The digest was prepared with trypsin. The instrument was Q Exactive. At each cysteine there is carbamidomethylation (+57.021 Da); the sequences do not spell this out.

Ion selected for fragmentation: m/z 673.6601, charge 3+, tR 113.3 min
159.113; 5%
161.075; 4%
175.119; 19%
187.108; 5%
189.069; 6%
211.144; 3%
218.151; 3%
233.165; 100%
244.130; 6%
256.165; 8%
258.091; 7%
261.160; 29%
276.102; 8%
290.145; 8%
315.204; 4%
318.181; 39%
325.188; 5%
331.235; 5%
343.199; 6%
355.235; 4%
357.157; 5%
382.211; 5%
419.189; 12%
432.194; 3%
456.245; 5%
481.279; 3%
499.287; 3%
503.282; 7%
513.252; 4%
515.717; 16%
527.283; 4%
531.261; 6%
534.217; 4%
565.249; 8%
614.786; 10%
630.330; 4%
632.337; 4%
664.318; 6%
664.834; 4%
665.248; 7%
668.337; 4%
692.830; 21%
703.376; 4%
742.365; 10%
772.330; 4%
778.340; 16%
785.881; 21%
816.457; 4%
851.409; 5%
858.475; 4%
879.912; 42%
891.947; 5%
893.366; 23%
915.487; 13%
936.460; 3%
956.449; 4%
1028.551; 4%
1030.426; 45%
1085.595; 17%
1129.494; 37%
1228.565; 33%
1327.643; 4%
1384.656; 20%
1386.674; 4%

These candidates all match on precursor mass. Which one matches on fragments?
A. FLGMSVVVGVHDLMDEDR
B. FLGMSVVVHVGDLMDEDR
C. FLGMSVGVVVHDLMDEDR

C, that is, FLGMSVGVVVHDLMDEDR. Compare the matched b and y ions: 20 for A, 16 for B and 23 for C.

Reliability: very strong, 99%
Peak annotations:
159.113	int. SV-CO
161.075	int. GM-CO
175.119	y1
187.108	int. SV
189.069	int. GM
233.165	a2
244.130	int. SVG
256.165	int. VGV
258.091	int. GMS-H2O
261.160	b2
276.102	int. GMS
290.145	y2
318.181	b3
343.199	int. SVGV
355.235	int. VGVV
419.189	y3
515.717	y8²⁺
534.217	y4
565.249	y9²⁺
614.786	y10²⁺
664.318	y11²⁺
692.830	y12²⁺
742.365	y13²⁺
778.340	y6
785.881	y14²⁺
851.409	y15²⁺
879.912	y16²⁺
893.366	y7
936.460	y17²⁺
1030.426	y8
1129.494	y9
1228.565	y10
1327.643	y11
1384.656	y12